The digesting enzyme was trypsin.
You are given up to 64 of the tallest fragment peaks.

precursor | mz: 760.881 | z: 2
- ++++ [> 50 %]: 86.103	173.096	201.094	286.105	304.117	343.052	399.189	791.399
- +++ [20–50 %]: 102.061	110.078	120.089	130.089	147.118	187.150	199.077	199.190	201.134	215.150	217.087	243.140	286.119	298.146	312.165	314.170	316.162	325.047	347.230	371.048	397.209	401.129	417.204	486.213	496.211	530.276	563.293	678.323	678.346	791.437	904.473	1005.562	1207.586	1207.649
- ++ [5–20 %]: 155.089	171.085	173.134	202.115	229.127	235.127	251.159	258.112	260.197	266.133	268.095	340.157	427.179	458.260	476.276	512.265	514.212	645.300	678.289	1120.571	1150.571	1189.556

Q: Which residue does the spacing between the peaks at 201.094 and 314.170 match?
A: Delta = 113.076; match: leucine or isoleucine (L/I) (residue mass 113.084).

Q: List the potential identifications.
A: AEISDTLLDSESIK (99%)

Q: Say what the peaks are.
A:
147.12: y1
260.20: y2
347.23: y3
476.28: y4
563.29: y5
678.32: y6
791.40: y7
904.47: y8
1005.56: y9
1120.57: y10
1207.59: y11
201.09: b2
314.17: b3
130.09: y1-NH3
458.26: y4-H2O
1189.56: y11-H2O
173.10: a2
286.11: internal SDT-H2O
304.12: internal SDT
417.20: internal ISDT